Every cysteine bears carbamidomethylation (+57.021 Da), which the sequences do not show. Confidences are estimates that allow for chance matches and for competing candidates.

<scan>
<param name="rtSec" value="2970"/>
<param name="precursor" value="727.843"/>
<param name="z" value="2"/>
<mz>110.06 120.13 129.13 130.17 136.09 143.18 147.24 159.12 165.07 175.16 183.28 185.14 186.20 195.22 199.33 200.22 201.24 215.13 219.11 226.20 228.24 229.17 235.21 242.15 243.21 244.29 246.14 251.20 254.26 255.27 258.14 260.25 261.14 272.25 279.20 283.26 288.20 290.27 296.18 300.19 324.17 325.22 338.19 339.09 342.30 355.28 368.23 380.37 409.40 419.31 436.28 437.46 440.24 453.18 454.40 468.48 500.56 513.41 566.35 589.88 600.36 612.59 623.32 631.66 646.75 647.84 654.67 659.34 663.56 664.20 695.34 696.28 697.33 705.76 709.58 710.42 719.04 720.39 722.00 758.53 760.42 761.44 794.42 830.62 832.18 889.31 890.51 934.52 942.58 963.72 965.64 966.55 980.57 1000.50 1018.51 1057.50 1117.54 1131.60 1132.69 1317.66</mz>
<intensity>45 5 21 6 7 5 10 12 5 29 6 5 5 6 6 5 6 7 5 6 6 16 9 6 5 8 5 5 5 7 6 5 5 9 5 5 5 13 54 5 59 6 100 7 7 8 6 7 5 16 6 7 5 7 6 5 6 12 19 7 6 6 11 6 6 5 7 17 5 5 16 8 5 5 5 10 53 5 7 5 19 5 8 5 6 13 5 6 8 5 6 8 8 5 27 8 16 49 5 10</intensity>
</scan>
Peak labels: 136.09 Y immonium, 159.12 W immonium, 175.16 y1, 296.18 a2, 324.17 b2, 338.19 y2, 419.31 b3-H2O, 453.18 y3, 566.35 y4 or b4, 623.32 y5, 659.34 y10^2, 695.34 b5, 696.28 b5 isotope, 719.04 precursor-H2O^2, 760.42 y6, 761.44 y6 isotope, 889.31 y7 or b7, 1000.50 y8-H2O, 1018.51 y8, 1117.54 b9, 1131.60 y9, 1132.69 y9 isotope, 1317.66 y10
Peptide matches: {"HWLEEHGIDYR": "very high"}
Formula: C66H91N19O19
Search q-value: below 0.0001
Measured neutral mass: 1453.671 Da
Residues the ladder does not order: G7-I8

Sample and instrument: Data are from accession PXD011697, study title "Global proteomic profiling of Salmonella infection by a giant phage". Conditions of this sample: organism: Salmonella enterica serovar Typhimurium; material: cells; medium: M9CA medium with glucose. Digestion was done with trypsin. The instrument used was Orbitrap Fusion Lumos. MS2 resolution: low (0.5 m/z tolerance).